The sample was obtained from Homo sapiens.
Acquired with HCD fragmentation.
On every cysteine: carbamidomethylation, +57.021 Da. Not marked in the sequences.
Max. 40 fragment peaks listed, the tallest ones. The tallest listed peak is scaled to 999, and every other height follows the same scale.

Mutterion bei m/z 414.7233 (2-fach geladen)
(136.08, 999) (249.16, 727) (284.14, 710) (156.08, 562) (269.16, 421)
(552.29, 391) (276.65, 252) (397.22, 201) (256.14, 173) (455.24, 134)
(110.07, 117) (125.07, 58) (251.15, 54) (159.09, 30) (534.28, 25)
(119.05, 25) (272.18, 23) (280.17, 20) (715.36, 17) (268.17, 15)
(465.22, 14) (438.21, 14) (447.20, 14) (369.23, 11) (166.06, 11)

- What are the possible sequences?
  LYPWIH
P(correct): 99%
Runners-up: none in contention

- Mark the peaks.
  110.07 [Imm-H], 136.08 [Imm-Y], 156.08 [y1], 159.09 [Imm-W], 249.16 [a2], 251.15 [y2-H2O], 256.14 [internal-PW-CO], 269.16 [y2], 276.65 [y4(2+)], 284.14 [internal-PW], 397.22 [internal-PWI], 447.20 [internal-YPW], 455.24 [y3], 534.28 [y4-H2O], 552.29 [y4], 715.36 [y5]